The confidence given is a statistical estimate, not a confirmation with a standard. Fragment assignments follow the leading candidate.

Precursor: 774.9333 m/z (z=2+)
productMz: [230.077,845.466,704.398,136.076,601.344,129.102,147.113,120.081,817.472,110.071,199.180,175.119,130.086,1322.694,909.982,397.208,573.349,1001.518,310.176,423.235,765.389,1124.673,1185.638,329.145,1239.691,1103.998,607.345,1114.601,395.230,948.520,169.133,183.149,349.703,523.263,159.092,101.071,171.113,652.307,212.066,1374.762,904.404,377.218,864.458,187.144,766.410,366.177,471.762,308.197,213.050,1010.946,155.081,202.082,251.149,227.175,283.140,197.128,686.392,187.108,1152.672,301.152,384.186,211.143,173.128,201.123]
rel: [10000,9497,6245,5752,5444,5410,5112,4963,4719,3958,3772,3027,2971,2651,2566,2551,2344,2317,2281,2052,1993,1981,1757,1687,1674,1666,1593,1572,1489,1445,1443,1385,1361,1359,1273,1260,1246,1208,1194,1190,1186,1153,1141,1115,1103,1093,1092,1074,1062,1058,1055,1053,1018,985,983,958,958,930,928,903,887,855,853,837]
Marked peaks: 845.466 (b7) | 704.398 (y6) | 136.076 (imm. Y) | 601.344 (b5) | 129.102 (y1-H2O) | 147.113 (y1) | 120.081 (imm. F) | 817.472 (a7) | 130.086 (y1-NH3) | 397.208 (y3) | 573.349 (a5) | 310.176 (y2) | 423.235 (b7^2) | 1239.691 (b11) | 607.345 (y5) | 395.230 (internal SPIP) | 948.520 (y8) | 183.149 (internal PI-CO) | 349.703 (b6^2) | 471.762 (b8^2) | 308.197 (internal PIP) | 686.392 (y6-H2O) | 211.143 (internal PI) | 173.128 (internal LS-CO) | 201.123 (internal LS)
Candidates:
1. RFSPIPFPPLSYK, 0.99
Theoretical neutral mass: 1547.8500 Da
Precursor mass error: +1.3 ppm
Matched intensity: 52%
Cleavages seen: 7 of 12
Neutral mass: 1547.852 Da
Order not shown by the fragments: R1-I5, P9-L10
Further peaks fit a co-eluting peptide: DNVSSPGGATIHALHVLESGGFR [z=3] - 175.119 (y1) | 230.077 (b2) | 329.145 (b3) | 523.263 (y5) | 652.307 (y6) | 765.389 (y7) | 864.458 (y8) | 1001.518 (y9) | 1114.601 (y10) | 1185.638 (y11) | 1322.694 (y12)

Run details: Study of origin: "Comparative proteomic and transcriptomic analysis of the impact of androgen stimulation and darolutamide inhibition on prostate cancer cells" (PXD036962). The specimen is from Homo sapiens. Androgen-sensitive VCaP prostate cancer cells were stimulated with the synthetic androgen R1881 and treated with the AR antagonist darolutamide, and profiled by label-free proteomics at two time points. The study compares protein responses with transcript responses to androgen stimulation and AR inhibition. Sample details: strain: VCaP; material: prostate cancer cell line. The digestion used trypsin. Instrument: Q Exactive Plus, HCD.